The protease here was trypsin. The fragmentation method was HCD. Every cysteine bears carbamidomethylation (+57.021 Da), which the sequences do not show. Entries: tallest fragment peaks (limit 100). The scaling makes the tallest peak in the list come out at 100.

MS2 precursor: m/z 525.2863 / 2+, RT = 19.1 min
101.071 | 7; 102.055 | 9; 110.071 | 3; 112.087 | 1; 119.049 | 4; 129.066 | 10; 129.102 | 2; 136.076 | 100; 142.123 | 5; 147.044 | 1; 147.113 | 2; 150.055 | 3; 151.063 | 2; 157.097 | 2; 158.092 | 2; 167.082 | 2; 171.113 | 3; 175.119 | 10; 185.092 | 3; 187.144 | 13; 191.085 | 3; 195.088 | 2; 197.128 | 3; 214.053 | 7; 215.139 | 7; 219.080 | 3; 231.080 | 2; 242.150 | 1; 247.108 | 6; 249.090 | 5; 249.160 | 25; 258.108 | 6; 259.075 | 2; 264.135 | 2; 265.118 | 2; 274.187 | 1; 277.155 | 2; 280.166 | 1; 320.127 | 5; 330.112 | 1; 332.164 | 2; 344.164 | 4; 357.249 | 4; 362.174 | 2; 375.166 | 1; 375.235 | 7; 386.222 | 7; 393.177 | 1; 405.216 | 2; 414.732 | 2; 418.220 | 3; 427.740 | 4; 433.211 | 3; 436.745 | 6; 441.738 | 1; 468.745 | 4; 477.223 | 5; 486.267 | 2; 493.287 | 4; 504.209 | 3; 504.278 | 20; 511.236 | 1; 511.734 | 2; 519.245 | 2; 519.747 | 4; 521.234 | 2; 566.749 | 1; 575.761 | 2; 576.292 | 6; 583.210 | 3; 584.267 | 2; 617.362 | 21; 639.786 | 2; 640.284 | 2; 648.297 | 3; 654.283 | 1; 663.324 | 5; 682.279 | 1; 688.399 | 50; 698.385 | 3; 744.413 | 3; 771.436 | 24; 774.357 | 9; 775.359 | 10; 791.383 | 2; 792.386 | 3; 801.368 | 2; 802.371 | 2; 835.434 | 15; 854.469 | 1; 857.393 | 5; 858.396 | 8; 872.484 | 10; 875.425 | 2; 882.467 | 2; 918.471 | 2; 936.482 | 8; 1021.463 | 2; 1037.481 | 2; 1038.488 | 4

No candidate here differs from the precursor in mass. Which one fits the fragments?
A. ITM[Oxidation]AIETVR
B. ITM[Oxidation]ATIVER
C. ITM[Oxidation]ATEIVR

A
Totals of matched b and y ions: 13 for A, 10 for B and 11 for C.

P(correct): 0.99
Peak annotations:
mz,ion
175.119,y1
274.187,y2
375.235,y3
504.278,y4
617.362,y5
688.399,y6
835.434,y7
418.220,y7 2+
936.482,y8
468.745,y8 2+
215.139,b2
362.174,b3
433.211,b4
158.092,y1-NH3
486.267,y4-H2O
771.436,y7-CH4SO
386.222,y7-CH4SO 2+
872.484,y8-CH4SO
918.471,y8-H2O
436.745,y8-CH4SO 2+
197.128,b2-H2O
344.164,b3-H2O
187.144,a2
405.216,a4
493.287,prec-CH4SO 2+
320.127,int(TM[Oxidation]A)
332.164,int(M[Oxidation]AI)
102.055,immonium E
112.087,immonium R-NH3